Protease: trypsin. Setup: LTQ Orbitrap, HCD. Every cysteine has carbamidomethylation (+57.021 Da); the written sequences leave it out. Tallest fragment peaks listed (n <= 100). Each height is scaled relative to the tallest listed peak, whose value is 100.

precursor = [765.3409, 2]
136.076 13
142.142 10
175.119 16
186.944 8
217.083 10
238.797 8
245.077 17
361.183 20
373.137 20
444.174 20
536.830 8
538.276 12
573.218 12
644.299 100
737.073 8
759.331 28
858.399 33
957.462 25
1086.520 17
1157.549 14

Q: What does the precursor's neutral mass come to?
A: The value is 1528.667 Da, the product of (m/z − 1.00728) and 2.

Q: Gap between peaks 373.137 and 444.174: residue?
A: They sit 71.037 apart, and that matches alanine (A) (residue mass 71.037).

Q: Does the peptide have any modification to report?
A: No, there is none to report.

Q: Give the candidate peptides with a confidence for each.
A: {"DEQAEVVDPADGER": "almost certain, 99%"}

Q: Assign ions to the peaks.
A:
644.299	y6
858.399	y8
759.331	y7
957.462	y9
444.174	b4
361.183	y3
373.137	b3
245.077	b2
1086.520	y10
175.119	y1
1157.549	y11
573.218	b5
217.083	a2

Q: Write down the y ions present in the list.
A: y1, y3, y6, y7, y8, y9, y10 and y11.

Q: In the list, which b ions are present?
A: b2, b3, b4 and b5.

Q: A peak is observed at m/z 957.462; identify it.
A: The ion y9 accounts for m/z 957.462: the last 9 residues (VVDPADGER), charge 1+.